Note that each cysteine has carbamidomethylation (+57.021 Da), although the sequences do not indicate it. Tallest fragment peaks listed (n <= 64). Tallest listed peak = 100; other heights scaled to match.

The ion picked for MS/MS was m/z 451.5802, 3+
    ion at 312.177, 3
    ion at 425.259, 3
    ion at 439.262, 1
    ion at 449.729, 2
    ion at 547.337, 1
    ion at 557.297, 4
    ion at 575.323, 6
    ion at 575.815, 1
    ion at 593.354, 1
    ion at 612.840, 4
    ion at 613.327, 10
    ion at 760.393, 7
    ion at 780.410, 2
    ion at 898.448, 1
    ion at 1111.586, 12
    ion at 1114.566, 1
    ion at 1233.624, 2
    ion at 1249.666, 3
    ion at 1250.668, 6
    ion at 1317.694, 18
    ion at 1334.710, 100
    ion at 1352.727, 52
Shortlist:
1) QIK(hib)HFGMLHR (prob. 85%)
Precursor mass error: +0.3 ppm | Matched intensity: 42% | Bond coverage: 6 of 9 | From protein: Hsp90 co-chaperone Cdc37 (Cdc37, Q61081)
Peaks accounted for:
mz,ion
312.177,y2
425.259,y3
439.262,b3-17
575.323,b4-18
612.840,y9^2
613.327,y5
760.393,y6
780.410,b6-17
1111.586,y8
1352.727,prec

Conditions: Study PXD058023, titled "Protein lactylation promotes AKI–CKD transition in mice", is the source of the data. Sample species: Mus musculus. Experimental condition: material: kidney. Proteolysis: trypsin. These spectra were measured on timsTOF Pro. The software merged each recognised isotope cluster into one peak at charge 1.